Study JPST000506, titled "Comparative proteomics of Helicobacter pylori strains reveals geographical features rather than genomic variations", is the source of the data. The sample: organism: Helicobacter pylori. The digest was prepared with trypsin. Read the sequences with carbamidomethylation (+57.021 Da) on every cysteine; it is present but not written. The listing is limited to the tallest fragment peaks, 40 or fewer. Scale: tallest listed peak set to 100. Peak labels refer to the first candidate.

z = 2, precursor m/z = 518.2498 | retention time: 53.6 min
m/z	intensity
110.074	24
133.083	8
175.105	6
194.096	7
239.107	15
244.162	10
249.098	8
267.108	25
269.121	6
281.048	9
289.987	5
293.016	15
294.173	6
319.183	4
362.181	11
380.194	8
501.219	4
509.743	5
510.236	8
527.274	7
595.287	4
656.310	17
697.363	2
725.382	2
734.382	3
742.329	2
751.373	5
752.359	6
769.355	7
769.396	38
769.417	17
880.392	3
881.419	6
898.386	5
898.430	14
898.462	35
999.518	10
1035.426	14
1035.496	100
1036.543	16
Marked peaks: y4 = 527.274, y5 = 656.310, y6 = 769.396, y7 = 898.430, b2 = 267.108, b3 = 380.194, y4-17 = 510.236, y6-18 = 751.373, y6-17 = 752.359, y7-17 = 881.419, b2-18 = 249.098, b3-18 = 362.181, precursor-17^2 = 509.743, precursor = 1035.496, imm(H) = 110.074
Peptide: HELETHNR
Confidence: 99%
Other possibilities: -
Calculated mass: 1034.4894 Da
Mass error: -4.2 ppm
Backbone bonds with an ion: 4 of 7
From protein: Large ribosomal subunit protein uL6 (rplF, P56034)
Location: 33-40
Species: Helicobacter pylori
Observed mass: 1034.485 Da
Residues whose order the peaks leave open: T5-R8